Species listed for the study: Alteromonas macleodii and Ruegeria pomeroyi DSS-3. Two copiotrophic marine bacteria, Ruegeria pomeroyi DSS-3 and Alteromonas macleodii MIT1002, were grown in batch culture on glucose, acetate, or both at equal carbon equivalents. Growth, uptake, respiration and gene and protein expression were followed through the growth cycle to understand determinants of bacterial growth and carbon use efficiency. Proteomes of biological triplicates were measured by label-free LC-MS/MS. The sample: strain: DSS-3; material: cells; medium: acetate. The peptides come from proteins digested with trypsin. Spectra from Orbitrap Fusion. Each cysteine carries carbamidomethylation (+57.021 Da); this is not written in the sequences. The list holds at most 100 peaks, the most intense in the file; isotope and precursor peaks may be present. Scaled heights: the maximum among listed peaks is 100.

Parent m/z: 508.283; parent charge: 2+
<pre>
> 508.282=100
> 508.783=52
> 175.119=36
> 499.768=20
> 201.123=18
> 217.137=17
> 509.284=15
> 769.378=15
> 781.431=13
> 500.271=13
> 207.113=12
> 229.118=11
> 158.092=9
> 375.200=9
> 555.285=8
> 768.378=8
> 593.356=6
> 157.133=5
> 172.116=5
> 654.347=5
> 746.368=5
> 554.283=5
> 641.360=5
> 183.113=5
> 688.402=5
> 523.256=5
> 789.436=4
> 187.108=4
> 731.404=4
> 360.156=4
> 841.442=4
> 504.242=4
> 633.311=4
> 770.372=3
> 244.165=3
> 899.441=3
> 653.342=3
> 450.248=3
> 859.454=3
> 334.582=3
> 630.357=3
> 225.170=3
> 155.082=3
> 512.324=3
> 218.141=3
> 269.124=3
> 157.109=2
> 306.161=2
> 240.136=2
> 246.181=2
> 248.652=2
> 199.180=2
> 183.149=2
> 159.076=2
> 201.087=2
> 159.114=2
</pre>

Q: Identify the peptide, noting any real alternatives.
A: RLLEEAER - 90%

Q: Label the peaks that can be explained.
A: 157.11 -> y1-H2O; 158.09 -> y1-NH3; 175.12 -> y1; 375.20 -> y3; 499.77 -> precursor-NH3^2; 500.27 -> precursor-NH3^2 13C; 504.24 -> y4; 508.28 -> precursor^2; 508.78 -> precursor^2 13C; 509.28 -> precursor^2 13C2; 512.32 -> b4; 641.36 -> b5; 746.37 -> y6; 841.44 -> b7; 859.45 -> y7

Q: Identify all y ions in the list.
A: y1, y3, y4, y6 and y7.

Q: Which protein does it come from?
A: OmpA domain protein (SPO3171, Q5LNN2, Ruegeria pomeroyi), residues 590 to 597.